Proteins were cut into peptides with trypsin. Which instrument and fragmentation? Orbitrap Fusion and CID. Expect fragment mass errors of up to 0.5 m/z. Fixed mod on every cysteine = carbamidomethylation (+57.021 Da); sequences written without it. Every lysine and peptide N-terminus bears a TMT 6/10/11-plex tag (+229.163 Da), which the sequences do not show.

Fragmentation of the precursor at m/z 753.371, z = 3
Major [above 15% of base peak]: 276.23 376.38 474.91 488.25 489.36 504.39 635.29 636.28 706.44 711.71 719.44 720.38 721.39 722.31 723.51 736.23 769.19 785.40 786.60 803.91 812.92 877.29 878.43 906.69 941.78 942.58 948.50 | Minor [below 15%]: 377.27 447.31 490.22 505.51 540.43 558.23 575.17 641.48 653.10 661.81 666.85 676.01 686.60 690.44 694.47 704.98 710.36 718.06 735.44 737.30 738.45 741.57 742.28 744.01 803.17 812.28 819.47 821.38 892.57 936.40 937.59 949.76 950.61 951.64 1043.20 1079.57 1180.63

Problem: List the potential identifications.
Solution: QSIQVYMDQDVSFPDTR - almost certain

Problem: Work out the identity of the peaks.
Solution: 276.23 [y2], 488.25 [y4], 635.29 [y5], 722.31 [y6], 821.38 [y7], 936.40 [y8], 558.23 [b3], 785.40 [b5], 948.50 [b6], 474.91 [b6^2], 1079.57 [b7], 661.81 [b9^2], 719.44 [b10^2], 769.19 [b11^2], 812.28 [b12^2], 710.36 [b10-H2O^2], 489.36 [y4 isotope], 636.28 [y5 isotope]

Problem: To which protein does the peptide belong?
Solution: Alpha-soluble NSF attachment protein (PAPYR_4886, A0ABQ8UKZ0), residues 212 to 228.

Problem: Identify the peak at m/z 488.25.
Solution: That's y4 at m/z 488.25, in other words the last 4 residues (PDTR), charge 1+.

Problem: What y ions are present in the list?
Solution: y2, y4, y5, y6, y7 and y8.